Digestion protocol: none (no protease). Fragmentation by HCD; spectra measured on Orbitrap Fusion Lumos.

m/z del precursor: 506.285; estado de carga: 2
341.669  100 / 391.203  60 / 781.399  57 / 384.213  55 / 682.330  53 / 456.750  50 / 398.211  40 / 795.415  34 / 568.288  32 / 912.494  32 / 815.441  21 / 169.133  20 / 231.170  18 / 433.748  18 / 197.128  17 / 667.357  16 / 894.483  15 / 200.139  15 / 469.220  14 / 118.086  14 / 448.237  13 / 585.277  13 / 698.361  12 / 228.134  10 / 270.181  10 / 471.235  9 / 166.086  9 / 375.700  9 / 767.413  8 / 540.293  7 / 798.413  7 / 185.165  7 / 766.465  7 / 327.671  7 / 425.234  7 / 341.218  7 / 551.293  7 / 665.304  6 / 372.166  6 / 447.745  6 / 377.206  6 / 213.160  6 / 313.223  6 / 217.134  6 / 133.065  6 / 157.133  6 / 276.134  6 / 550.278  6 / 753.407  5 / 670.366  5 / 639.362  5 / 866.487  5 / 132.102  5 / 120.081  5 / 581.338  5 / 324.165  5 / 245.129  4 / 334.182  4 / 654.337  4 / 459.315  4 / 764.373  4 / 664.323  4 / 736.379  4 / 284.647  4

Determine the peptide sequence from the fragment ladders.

The precursor's neutral mass is 1010.555 Da, given m/z 506.285 and charge 2+.

For the y series, read from the C-terminus and start from water plus a proton (19.018):
y1 118.086: +99.068 = V
y2 231.170: +113.084 = L/I
y 581.338: +350.168 = residues left unassigned
y 815.441: +234.103 = tentatively A + Y, or F + S, or H + P, order unknown
y 912.494: +97.053 = P
From the last y ion to the intact peptide (MH+): 99.07 = V

Stepping through the b ions from the N-terminus, beginning from a proton (1.007):
b2 197.128: +196.121 = tentatively P + V, order unknown
b 568.288: +371.160 = residues left unassigned
b 667.357: +99.069 = V
b 781.399: +114.042 = N
b 894.483: +113.084 = L/I
Last b ion to whole peptide (MH+, less water): 99.07 = V

Between the cleavages of b 568.288 and y 581.338, by the precursor mass: 137.06 = H

That gives VP<234.103>HVNLV; these steps do not settle the rest. L stands for leucine or isoleucine, which have the same mass.

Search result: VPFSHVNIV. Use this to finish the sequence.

234.103 Da is FS, whose residues add up to 234.100.
Whole peptide: calculated 1010.555 Da, measured 1010.555.

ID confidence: 0.99
Annotated peaks: 118.09 is y1 | 120.08 is imm. F | 169.13 is a2 | 197.13 is b2 | 200.14 is internal-NI-CO | 213.16 is y2-H2O | 217.13 is internal-PF-CO | 228.13 is internal-NI | 231.17 is y2 | 245.13 is internal-PF | 284.65 is b5 2+ | 324.17 is internal-SHV | 334.18 is b6 2+ | 372.17 is internal-FSH | 391.20 is b7 2+ | 447.75 is b8 2+ | 448.24 is y8-NH3 2+ | 456.75 is y8 2+ | 469.22 is internal-PFSH | 471.24 is internal-FSHV | 540.29 is a5 | 550.28 is b5-H2O | 568.29 is b5 | 581.34 is y5 | 639.36 is a6 | 667.36 is b6 | 682.33 is internal-PFSHVN | 753.41 is a7 | 764.37 is b7-NH3 | 781.40 is b7 | 798.41 is y7-NH3 | 815.44 is y7 | 866.49 is a8 | 894.48 is b8 | 912.49 is y8